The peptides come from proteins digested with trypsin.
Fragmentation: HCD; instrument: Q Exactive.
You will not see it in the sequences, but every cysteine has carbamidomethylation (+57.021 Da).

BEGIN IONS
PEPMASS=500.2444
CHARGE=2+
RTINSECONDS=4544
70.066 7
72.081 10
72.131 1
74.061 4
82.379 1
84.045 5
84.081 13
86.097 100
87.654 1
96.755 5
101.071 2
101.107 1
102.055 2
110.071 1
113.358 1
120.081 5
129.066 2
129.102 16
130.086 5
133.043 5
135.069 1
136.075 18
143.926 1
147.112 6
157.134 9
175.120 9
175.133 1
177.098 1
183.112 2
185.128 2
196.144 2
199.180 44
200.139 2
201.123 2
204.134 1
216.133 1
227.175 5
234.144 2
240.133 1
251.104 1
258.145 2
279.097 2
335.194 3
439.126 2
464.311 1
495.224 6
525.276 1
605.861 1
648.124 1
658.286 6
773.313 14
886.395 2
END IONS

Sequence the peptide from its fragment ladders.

Precursor at m/z 500.2444 and 2+, hence neutral mass 998.474 Da.

y series, C-terminal end first, starting from the mass of water plus a proton (19.018):
y1 147.112: +128.094 = K
y2 234.144: +87.032 = S
y3 335.194: +101.050 = T
y4 495.224: +160.030 = C(+57.02)
y5 658.286: +163.062 = Y
y6 773.313: +115.027 = D
y7 886.395: +113.082 = L/I
MH+ exceeds the last y ion by 113.09, corresponding to L/I

For the matched peptide, LIDYCTSK, the calculated mass is 998.474 Da. These steps cannot tell L from I.

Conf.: 0.99
Peak annotations:
74.061,imm. T
84.081,imm. K-NH3
86.097,imm. L/I
101.107,imm. K
129.102,y1-H2O
130.086,y1-NH3
133.043,imm. C(cam)
136.075,imm. Y
147.112,y1
199.180,a2
216.133,y2-H2O
227.175,b2
234.144,y2
251.104,int(DY-CO)
279.097,int(DY)
335.194,y3
439.126,int(DYC)
495.224,y4
658.286,y5
773.313,y6
886.395,y7